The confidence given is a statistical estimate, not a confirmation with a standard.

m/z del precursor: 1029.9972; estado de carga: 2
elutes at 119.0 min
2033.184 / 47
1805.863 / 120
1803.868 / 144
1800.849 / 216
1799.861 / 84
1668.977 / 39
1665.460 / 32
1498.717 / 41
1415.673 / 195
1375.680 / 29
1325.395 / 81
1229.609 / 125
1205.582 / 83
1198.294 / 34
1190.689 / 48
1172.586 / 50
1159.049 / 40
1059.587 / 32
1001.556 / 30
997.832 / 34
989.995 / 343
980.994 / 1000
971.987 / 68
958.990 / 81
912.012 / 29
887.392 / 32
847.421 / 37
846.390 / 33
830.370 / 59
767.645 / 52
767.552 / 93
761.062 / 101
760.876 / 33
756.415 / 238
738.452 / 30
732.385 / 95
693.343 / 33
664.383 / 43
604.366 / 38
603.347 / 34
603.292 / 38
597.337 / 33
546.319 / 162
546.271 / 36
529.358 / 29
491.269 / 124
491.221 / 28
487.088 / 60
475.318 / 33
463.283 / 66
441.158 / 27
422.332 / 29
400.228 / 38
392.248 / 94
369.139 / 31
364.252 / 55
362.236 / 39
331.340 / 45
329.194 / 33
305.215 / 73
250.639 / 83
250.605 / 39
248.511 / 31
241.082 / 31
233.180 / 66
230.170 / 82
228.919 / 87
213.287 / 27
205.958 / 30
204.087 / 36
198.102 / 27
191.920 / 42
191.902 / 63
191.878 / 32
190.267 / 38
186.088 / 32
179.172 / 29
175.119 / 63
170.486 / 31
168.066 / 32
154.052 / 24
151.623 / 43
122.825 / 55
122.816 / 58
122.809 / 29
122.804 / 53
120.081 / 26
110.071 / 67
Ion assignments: 120.081 F immonium, 175.119 y(1), 305.215 tag ion, 329.194 y(3), 364.252 a(1), 392.248 b(1), 400.228 y(4), 463.283 b(2), 546.319 b(3)-H3PO4, 603.347 b(4)-H3PO4, 732.385 b(5)-H3PO4, 756.415 y(7), 830.370 b(5), 887.392 b(6), 980.994 prec-H3PO4++, 1172.586 y(11), 1205.582 b(10)-H3PO4, 1229.609 y(12), 1375.680 b(12)-H3PO4, 1415.673 y(14), 1498.717 y(15)-H3PO4
Peptide candidates:
  (+304.21)-SAT(+79.97)GEGPFGDVAWAGPR: fairly high
Elemental formula: C82[13C]7H133N22[15N]2O30P; Monoisotopic mass: 2057.9533 Da; Backbone bonds with an ion: 9 of 16

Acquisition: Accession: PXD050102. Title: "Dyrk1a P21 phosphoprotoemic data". The sample is from Mus musculus. The proteins underwent trypsin digestion. Mass spectrometer: Orbitrap Fusion. Fragmentation method: HCD.